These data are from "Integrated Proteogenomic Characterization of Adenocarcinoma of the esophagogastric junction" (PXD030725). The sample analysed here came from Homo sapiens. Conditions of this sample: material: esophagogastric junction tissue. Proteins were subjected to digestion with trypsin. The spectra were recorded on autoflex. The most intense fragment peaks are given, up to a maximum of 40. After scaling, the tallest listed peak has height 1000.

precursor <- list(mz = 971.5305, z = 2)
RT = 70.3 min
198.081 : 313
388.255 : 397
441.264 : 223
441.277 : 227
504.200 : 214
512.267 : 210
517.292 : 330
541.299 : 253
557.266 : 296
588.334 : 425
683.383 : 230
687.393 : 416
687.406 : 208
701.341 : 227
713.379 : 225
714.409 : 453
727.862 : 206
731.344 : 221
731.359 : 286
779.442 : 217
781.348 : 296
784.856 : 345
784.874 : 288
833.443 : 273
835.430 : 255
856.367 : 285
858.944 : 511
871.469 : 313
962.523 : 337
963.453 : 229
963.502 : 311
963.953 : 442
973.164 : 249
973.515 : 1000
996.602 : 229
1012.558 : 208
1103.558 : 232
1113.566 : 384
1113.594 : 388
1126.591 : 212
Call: LLC(cam)EHQFTIIVAELQK - 0.90
Elemental formula: C88H144N22O25S | Error: +3.6 ppm | Share of listed intensity explained: 17% | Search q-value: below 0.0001 | Species: Homo sapiens | Neutral mass: 1941.046 Da | Residues the ladder does not order: L1-I10, L14-K16
Peaks accounted for:
198.081 : 313 [n/a]
388.255 : 397 [y3]
441.264 : 223 [n/a]
441.277 : 227 [n/a]
504.200 : 214 [n/a]
512.267 : 210 [n/a]
517.292 : 330 [y4]
541.299 : 253 [n/a]
557.266 : 296 [n/a]
588.334 : 425 [y5]
683.383 : 230 [n/a]
687.393 : 416 [n/a]
687.406 : 208 [y6]
701.341 : 227 [n/a]
713.379 : 225 [b12^2]
714.409 : 453 [n/a]
727.862 : 206 [n/a]
731.344 : 221 [n/a]
731.359 : 286 [n/a]
779.442 : 217 [n/a]
781.348 : 296 [n/a]
784.856 : 345 [n/a]
784.874 : 288 [n/a]
833.443 : 273 [n/a]
835.430 : 255 [n/a]
856.367 : 285 [n/a]
858.944 : 511 [n/a]
871.469 : 313 [n/a]
962.523 : 337 [prec-H2O^2]
963.453 : 229 [n/a]
963.502 : 311 [n/a]
963.953 : 442 [n/a]
973.164 : 249 [n/a]
973.515 : 1000 [n/a]
996.602 : 229 [y9-H2O]
1012.558 : 208 [n/a]
1103.558 : 232 [n/a]
1113.566 : 384 [n/a]
1113.594 : 388 [n/a]
1126.591 : 212 [n/a]